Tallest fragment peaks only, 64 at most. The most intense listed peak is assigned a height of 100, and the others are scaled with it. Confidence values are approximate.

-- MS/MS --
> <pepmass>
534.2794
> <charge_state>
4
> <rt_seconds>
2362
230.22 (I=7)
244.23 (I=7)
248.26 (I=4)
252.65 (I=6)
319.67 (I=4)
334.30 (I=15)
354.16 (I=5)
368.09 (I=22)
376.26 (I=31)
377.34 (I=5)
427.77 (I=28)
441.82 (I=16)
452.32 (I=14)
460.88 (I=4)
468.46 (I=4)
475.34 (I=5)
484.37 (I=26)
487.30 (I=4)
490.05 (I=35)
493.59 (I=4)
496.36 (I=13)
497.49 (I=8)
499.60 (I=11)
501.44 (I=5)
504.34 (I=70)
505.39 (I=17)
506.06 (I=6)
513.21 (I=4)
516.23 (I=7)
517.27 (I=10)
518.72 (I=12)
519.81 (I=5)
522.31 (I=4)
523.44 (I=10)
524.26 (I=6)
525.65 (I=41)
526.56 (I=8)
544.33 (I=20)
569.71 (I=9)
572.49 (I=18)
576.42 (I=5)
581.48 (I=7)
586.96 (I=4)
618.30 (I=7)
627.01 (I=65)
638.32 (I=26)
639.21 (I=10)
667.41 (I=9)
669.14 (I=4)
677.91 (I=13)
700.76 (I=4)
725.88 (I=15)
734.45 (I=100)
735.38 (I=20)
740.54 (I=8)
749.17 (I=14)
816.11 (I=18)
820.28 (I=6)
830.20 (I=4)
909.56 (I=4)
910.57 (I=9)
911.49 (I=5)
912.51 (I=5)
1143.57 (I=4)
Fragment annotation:
376.26 y1 +K[TMT6plex]
504.34 y2 +Q
252.65 y2++
667.41 y3 +Y
334.30 y3++
569.71 y7++
627.01 y8++ +N
749.17 y10++ +PF
638.32 b3 +[TMT6plex]-FM[Oxidation]N
441.82 b5++ +PF
1143.57 b7 +NM[Oxidation]
572.49 b7++
677.91 b9++ +PN
734.45 b10++ +L
816.11 b11++ +Y
490.05 b6-H2O++
496.36 y6++ or a2
505.39 y2 isotope
639.21 b3 isotope
Top candidate: [TMT6plex]-FM[Oxidation]NPFNM[Oxidation]PNLYQK[TMT6plex] - 99%
Modified residues: a TMT 6/10/11-plex tag on the N-terminus, oxidation on M2, oxidation on M7 and a TMT 6/10/11-plex tag on K13 | Chemical formula: C92[13C]8H150N20[15N]2O25S2 | Precursor error: +4.3 ppm | Bond coverage: 8 of 12 | From protein: Stress-induced-phosphoprotein 1 (STIP1, P31948) | Position in protein: 124-136 | Observed mass: 2133.088 Da | Order not shown by the fragments: F1-N3, P4-F5, P8-N9

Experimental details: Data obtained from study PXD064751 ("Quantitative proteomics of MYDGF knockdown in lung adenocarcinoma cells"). Biological source: Homo sapiens. Digestion protease: trypsin. Peptides were fragmented with CID and the spectra were recorded on Orbitrap Fusion Lumos. Expect fragment mass errors of up to 0.5 m/z.